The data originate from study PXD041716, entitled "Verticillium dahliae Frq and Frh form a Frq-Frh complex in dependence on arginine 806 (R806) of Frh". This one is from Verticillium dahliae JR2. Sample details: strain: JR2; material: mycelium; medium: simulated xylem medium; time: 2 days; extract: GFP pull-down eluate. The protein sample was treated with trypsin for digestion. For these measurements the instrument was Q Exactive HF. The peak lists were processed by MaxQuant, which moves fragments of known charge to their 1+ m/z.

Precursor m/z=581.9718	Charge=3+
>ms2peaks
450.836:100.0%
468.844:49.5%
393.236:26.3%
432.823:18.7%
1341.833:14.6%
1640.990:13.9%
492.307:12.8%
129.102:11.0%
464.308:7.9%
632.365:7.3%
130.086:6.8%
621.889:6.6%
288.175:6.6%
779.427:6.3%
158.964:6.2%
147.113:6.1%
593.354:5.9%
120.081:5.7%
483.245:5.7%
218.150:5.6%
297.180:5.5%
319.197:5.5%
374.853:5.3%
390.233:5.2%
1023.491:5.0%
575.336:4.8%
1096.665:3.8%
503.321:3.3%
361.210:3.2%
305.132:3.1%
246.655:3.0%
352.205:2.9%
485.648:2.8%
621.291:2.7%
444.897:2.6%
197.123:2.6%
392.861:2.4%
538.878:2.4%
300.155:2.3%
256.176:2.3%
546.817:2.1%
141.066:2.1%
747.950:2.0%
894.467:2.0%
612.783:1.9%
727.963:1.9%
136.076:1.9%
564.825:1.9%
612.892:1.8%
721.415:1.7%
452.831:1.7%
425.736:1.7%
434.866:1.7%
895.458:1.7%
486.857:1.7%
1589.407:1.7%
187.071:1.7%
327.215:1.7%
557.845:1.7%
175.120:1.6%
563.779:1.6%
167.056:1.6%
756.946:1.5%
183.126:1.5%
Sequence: RVHVTQEDFELATAK
Assignment confidence: secure, 99%
Not ruled out: nothing close
Mods: none; Molecular formula: C76H122N22O25; Calculated mass: 1742.8951 Da; Precursor error: -0.9 ppm; Share of listed intensity explained: 38%; Bond coverage: 13 of 14; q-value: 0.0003; From protein: 26S proteasome regulatory subunit 8 homolog (BJF96_g541, A0A2J8D8Q1); Position in protein: 358-372
Labelled peaks: imm F 120.081; y1-H2O 129.102; y1-NH3 130.086; y1 147.113; b3++ 197.123; y2 218.150; b4++ 246.655; b2 256.176; b5-H2O++ 288.175; b5++ 297.180; y3 319.197; b6-H2O++ 352.205; b6++ 361.210; y4 390.233; b3 393.236; b7++ 425.736; a4 464.308; b8++ 483.245; b4 492.307; y5 503.321; b5-H2O 575.336; b5 593.354; b10-NH3++ 612.783; b10++ 621.291; y6 632.365; b6 721.415; y7 779.427; y8 894.467; y9 1023.491